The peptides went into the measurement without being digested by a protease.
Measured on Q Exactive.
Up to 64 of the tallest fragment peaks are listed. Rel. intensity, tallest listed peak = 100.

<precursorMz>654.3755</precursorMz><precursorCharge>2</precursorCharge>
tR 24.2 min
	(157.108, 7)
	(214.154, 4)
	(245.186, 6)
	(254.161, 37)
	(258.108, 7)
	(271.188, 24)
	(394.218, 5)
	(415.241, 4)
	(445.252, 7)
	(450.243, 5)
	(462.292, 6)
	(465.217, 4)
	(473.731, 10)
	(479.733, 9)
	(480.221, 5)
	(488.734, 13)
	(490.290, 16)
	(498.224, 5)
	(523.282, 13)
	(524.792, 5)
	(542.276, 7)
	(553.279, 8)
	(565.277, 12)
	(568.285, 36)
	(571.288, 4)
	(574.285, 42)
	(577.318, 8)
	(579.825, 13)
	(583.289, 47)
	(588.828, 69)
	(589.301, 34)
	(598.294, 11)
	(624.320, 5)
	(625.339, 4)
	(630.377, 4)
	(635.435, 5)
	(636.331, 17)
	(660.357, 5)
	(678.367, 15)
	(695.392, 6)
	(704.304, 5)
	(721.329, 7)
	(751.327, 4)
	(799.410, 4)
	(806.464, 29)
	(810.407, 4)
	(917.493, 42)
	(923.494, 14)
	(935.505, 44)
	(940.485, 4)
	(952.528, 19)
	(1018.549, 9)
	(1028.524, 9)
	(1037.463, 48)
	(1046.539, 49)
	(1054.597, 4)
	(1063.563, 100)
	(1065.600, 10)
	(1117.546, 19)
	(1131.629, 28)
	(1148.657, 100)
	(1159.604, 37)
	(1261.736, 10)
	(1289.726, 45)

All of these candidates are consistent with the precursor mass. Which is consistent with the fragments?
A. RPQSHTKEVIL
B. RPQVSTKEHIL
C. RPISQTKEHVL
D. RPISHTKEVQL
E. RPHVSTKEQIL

Answer: E
Matching the b and y ions to the spectrum gives 5 for A, 5 for B, 3 for C, 4 for D and 11 for E.

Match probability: 99%
Fragment matches: y2 = 245.19 | y5 = 630.38 | y9 = 1054.60 | b2 = 254.16 | b4 = 490.29 | b5 = 577.32 | b6 = 678.37 | b7 = 806.46 | b8 = 935.51 | b9 = 1063.56 | b10^2 = 588.83 | b6-H2O = 660.36 | b8-H2O = 917.49 | b9-NH3 = 1046.54 | b9-H2O^2 = 523.28 | b10-H2O^2 = 579.83 | a4 = 462.29 | EQ internal = 258.11